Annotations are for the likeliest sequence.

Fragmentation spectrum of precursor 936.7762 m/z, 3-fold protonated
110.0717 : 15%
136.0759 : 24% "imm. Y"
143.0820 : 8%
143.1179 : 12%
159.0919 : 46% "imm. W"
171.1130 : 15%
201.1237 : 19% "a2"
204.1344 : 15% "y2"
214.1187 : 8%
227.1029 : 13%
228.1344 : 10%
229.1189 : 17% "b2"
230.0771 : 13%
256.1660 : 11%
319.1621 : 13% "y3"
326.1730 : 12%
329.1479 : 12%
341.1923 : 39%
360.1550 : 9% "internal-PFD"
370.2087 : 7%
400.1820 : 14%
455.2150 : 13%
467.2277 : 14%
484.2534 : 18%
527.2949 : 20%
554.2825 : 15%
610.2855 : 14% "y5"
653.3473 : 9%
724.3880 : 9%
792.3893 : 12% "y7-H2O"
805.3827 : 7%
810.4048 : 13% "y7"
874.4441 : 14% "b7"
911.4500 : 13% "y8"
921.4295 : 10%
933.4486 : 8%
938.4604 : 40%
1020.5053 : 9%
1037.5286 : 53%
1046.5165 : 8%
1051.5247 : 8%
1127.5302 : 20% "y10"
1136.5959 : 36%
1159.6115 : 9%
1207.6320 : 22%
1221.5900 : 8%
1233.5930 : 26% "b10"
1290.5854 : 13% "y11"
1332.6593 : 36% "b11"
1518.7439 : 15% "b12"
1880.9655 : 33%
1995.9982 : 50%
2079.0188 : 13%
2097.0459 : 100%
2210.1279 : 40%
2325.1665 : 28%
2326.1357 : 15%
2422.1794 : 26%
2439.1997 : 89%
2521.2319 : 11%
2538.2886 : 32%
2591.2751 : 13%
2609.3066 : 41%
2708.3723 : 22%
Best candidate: DLENFRVPFDVWYSETSLYQN[+0.9840]GK (0.98)
Mods: deamidation on N21; Calculated monoisotopic mass: 2807.3079 Da; Mass error: -0.4 ppm; Source protein: Arginine--tRNA ligase (argS, P46906); Location: 249-271

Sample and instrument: Origin (species): Bacillus subtilis subsp. subtilis str. 168. Sample conditions: strain: 168. Cleavage enzyme: trypsin. Measured on Q Exactive.